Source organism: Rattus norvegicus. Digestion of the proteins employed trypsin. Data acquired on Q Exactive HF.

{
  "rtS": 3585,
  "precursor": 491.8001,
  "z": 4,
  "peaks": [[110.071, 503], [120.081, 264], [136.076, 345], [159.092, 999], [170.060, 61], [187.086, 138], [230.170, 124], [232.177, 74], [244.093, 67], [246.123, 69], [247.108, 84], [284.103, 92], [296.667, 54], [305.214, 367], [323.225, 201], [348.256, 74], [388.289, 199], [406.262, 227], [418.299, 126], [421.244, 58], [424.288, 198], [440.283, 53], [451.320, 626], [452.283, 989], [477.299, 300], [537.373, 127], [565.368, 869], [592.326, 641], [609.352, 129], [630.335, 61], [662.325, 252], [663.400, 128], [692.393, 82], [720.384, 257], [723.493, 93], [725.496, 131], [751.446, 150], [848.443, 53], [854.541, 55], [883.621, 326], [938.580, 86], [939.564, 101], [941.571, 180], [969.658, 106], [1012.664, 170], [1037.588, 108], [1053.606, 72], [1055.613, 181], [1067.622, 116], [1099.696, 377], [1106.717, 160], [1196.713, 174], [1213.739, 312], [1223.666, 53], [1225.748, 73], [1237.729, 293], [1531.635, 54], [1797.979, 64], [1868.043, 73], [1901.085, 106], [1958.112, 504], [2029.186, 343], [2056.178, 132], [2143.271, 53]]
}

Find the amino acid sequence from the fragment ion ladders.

For the precursor at m/z 491.8001 in charge state 4+, the neutral mass is 1963.171 Da.

The y ladder begins at 19.018 (water plus a proton) and is read from the C-terminus:
y1 451.320: +432.302 = K(+304.21)
y2 883.621: +432.301 = K(+304.21)
y3 1012.664: +129.043 = E
y4 1099.696: +87.032 = S
y5 1213.739: +114.043 = N
From the last y ion to the intact peptide (MH+): 750.44 = an unassigned stretch

The b ladder begins at 1.007 (a proton) and is read from the N-terminus:
b1 452.283: +451.276 = F with the terminal +304.21
b2 565.368: +113.085 = L/I
b3 751.446: +186.078 = W

Answer: the peptide is (tmtpro)-FIWNSEK(tmtpro)K(tmtpro), with calculated mass 1963.171 Da. The steps do not tell L from I, so the letters chosen there are not shown by the ladders.

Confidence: confident
Ions assigned: 120.08: immonium F, 159.09: immonium W, 305.21: whole tag, 424.29: a1, 451.32: y1, 452.28: b1, 537.37: a2, 565.37: b2, 751.45: b3, 883.62: y2, 1012.66: y3, 1099.70: y4, 1196.71: y5-NH3, 1213.74: y5